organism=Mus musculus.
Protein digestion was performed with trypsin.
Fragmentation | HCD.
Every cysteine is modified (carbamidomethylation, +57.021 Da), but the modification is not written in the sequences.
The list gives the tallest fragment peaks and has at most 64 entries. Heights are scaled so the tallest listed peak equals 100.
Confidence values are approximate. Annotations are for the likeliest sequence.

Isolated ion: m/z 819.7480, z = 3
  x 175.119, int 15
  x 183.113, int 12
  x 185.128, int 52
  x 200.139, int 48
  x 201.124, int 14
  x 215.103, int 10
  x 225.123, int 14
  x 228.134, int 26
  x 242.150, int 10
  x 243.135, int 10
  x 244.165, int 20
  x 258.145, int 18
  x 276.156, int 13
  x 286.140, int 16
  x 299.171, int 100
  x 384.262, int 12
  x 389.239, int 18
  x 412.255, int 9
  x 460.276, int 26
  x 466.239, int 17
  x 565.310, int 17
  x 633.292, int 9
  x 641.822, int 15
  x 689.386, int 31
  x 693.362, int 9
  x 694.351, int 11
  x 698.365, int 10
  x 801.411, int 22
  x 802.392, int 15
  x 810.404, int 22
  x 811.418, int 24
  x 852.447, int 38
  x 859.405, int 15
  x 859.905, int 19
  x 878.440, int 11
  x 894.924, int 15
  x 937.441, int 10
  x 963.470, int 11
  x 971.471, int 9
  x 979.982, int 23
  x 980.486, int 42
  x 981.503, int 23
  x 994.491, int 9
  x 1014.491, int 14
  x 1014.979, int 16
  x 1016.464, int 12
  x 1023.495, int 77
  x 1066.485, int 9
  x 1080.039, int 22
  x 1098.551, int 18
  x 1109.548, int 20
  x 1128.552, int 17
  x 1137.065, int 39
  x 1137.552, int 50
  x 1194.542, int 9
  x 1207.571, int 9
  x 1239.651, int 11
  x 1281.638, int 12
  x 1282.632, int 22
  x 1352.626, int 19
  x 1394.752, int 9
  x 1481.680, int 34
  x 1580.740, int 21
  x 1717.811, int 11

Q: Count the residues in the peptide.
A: The peptide has 22 residues.

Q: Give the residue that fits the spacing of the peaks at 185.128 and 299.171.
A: The interval measures 114.043 and matches asparagine (N), residue mass 114.043.

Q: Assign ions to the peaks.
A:
b3	299.171
y18(2+)	1023.495
b2	185.128
IN-28 internal	200.139
y17(2+) iso1	980.486
y20(2+)	1137.065
y7	852.447
y12	1481.680
y6	689.386
y4	460.276
IN internal	228.134
y17(2+)	979.982
y19(2+)	1080.039
y13	1580.740
y9	1109.548
y11	1352.626
y14(2+) iso1	859.905
y2-18	258.145
y3	389.239
y20-17(2+)	1128.552
y18-17(2+)	1014.979
y15(2+)	894.924
y14(2+)	859.405
IS internal	201.124
y18-18(2+)	1014.491
LE-18 internal	225.123
y2	276.156
IS-18 internal	183.113
a4	384.262
y8-17	963.470
y14	1717.811
GLA internal	242.150
LE internal	243.135
b4	412.255
y17-17(2+)	971.471

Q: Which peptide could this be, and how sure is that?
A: AINISGLAHVENEEQYTQALEK (99%)

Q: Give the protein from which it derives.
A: Arf-GAP with SH3 domain, ANK repeat and PH domain-containing protein 2 (Asap2, Q7SIG6), residues 60 to 81.

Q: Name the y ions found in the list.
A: y2, y3, y4, y6, y7, y9, y11, y12, y13, y14, y15, y17, y18, y19 and y20.

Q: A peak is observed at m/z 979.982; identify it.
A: It is y17(2+) at m/z 979.982: the last 17 residues (GLAHVENEEQYTQALEK), charge 2+.

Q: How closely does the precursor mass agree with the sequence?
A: Theoretical m/z 819.7467; mass error +1.6 ppm.